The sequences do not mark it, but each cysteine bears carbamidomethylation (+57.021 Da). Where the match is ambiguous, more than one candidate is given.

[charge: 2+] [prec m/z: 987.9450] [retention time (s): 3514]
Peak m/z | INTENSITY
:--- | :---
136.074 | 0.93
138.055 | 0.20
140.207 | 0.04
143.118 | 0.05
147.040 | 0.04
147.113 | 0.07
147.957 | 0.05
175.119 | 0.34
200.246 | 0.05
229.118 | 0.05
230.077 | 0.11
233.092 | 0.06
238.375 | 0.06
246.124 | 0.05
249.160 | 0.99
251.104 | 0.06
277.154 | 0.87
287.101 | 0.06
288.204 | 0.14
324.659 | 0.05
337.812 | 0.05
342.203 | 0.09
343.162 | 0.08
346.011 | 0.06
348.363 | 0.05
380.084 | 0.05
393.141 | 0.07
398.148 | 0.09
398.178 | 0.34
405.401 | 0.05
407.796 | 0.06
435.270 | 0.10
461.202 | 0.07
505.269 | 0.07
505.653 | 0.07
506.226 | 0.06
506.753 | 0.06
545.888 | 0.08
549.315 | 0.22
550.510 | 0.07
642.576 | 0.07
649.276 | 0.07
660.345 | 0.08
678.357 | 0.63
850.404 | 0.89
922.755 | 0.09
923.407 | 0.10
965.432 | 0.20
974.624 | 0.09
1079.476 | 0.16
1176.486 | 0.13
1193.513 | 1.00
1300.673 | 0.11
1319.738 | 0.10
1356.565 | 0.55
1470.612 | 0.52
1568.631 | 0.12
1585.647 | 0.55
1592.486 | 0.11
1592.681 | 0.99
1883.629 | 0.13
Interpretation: YLIDNYNNDGDENFLR
Match confidence: high, 99%
Molecular formula: C86H123N23O31 | Monoisotopic mass: 1973.8755 Da | Mass error: -0.0 ppm | Intensity explained: 70% | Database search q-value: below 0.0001 | Source protein: Neuropeptide F (NPF, Q7Z157) | Organism: Schistosoma mansoni | Residues the ladder does not order: Y1-L2, G10-D11
Annotation:
y10+: 1193.513
a2+: 249.160
imm. Y: 136.074
y7+: 850.404
b2+: 277.154
y5+: 678.357
y11+: 1356.565
y13+: 1585.647
y12+: 1470.612
y1+: 175.119
y4+: 549.315
y8+: 965.432
y9+: 1079.476
y2+: 288.204
y10-NH3+: 1176.486
y13-NH3+: 1568.631
int. DN: 230.077
y3+: 435.270
int. LID: 342.203
y5-H2O+: 660.345
int. IDN: 343.162
int. DNY: 393.141
b4+: 505.269
int. IDNY: 506.226
int. ID: 229.118

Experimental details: The sample was sourced from Schistosoma mansoni. Experimental condition: material: esophageal fragment; time: adult, 45 days after mouse infection. Digestion was done with trypsin.